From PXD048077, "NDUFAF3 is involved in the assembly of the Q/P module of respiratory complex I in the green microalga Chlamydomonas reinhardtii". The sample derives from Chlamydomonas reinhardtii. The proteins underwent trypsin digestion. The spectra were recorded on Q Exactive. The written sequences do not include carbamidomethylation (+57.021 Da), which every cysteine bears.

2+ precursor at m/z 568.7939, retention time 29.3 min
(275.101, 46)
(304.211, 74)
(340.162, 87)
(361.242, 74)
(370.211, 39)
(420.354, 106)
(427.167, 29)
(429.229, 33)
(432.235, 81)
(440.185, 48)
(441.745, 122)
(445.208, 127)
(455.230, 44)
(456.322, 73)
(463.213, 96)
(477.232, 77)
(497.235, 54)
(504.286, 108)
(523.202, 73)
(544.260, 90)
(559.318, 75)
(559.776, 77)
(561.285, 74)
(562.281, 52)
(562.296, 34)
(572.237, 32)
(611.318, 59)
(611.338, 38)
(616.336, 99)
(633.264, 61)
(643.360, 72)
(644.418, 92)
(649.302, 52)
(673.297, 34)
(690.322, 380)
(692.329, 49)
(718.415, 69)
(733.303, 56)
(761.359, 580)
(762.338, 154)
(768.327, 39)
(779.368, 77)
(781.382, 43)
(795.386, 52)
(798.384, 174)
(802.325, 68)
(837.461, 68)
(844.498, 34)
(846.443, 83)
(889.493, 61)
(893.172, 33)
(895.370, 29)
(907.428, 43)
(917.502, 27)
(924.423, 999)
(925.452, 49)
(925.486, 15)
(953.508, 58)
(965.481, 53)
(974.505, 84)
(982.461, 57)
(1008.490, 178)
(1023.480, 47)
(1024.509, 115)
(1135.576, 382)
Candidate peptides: {"LVYAEEWAR": "near certain"}
Share of listed intensity explained: 33% | Taxon: Chlamydomonas reinhardtii | Neutral mass: 1135.573 Da
Ion assignments:
- y7, 924.423
- y6, 761.359
- y5, 690.322
- y3, 432.235
- y4, 561.285
- y5-NH3, 673.297